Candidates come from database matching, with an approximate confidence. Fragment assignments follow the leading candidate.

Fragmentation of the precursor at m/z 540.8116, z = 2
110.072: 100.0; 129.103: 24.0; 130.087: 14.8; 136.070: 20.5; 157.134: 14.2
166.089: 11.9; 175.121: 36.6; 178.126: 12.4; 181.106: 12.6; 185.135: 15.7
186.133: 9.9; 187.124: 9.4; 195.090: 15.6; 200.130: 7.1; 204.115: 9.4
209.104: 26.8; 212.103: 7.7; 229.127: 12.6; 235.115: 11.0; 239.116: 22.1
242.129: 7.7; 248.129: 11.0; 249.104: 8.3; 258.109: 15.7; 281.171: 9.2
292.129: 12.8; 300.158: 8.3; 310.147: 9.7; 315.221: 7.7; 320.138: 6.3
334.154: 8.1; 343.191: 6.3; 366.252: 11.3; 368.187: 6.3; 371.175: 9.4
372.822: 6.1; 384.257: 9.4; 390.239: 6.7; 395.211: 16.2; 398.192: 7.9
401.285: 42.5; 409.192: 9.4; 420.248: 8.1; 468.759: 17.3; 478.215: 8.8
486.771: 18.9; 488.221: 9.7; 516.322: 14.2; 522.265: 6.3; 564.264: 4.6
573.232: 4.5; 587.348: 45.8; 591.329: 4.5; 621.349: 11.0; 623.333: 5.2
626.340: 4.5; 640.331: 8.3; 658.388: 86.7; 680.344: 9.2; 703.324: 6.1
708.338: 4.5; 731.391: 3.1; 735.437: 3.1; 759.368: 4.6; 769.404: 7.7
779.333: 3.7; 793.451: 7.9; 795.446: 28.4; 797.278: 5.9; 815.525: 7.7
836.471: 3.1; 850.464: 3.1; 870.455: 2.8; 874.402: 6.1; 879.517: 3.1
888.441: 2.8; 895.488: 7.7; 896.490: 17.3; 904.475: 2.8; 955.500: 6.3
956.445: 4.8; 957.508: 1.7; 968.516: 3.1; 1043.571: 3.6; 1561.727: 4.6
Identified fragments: y(1) at 175.12 | y(3) at 401.29 | y(4) at 516.32 | y(5) at 587.35 | y(6) at 658.39 | y(7) at 795.45 | y(8) at 896.49 | b(7) at 680.34 | y(3)-NH3 at 384.26 | a(2) at 157.13 | int. AAD at 258.11 | int. ADL at 300.16 | immonium H at 110.07
ID: LATHAADLLR (99%)
PTMs: none; Molecular formula: C47H81N15O14; Calculated mass: 1079.6087 Da; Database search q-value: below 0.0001; From protein: Large ribosomal subunit protein uL13 (rplM, Q8NST6); Measured neutral mass: 1079.609 Da

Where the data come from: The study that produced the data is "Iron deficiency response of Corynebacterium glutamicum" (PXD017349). The sample was prepared from Corynebacterium glutamicum ATCC 13032. Experimental condition: strain: ATCC 13032; genotype: wild type; material: cells; medium: glucose minimal medium; time: late exponential phase; treatment: regular iron; dose: 36 µM iron. enzyme=trypsin. Instrument = TripleTOF 6600.